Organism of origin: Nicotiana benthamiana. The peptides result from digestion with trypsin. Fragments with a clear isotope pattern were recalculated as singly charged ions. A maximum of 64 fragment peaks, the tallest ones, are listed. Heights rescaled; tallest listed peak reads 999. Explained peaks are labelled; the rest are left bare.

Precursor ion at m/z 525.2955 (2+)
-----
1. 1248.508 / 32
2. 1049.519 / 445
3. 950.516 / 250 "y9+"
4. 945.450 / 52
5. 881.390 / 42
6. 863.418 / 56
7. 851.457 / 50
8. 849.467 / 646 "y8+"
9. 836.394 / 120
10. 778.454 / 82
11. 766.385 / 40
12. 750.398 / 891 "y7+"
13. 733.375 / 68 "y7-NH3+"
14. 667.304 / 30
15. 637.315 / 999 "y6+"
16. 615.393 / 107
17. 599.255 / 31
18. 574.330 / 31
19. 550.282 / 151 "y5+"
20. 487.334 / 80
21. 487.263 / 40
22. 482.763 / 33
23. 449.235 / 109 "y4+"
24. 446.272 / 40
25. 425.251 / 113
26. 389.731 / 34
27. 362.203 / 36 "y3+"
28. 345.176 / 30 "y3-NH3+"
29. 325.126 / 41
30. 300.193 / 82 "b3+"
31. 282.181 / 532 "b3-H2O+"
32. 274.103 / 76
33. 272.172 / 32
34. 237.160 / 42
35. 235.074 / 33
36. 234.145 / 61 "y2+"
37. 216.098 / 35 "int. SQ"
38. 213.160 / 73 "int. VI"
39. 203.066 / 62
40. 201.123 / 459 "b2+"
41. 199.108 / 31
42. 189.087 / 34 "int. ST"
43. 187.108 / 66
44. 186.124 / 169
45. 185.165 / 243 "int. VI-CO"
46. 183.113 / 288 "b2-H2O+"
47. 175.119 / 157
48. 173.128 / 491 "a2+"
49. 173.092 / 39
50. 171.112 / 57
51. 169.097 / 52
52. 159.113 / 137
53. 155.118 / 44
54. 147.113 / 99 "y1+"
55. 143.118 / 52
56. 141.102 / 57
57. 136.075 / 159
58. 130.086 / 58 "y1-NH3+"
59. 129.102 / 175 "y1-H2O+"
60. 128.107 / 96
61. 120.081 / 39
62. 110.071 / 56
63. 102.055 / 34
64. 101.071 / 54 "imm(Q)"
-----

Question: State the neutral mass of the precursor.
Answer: 1048.576 Da, where the mass equals 2 times (m/z − 1.00728).

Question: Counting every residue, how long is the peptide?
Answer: The peptide is 10 residues long.

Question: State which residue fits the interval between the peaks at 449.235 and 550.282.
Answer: A gap of 101.047 fits threonine (T), residue mass 101.048.

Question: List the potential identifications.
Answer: {"VTVISTSQSK": "99%"}

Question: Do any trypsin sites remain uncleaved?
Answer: Zero.

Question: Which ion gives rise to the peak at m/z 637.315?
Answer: The peak at m/z 637.315 comes from y6+, that is, the last 6 residues (STSQSK), charge 1+.

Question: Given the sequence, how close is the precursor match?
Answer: Error in ppm: 0.0 (calculated m/z 525.2955).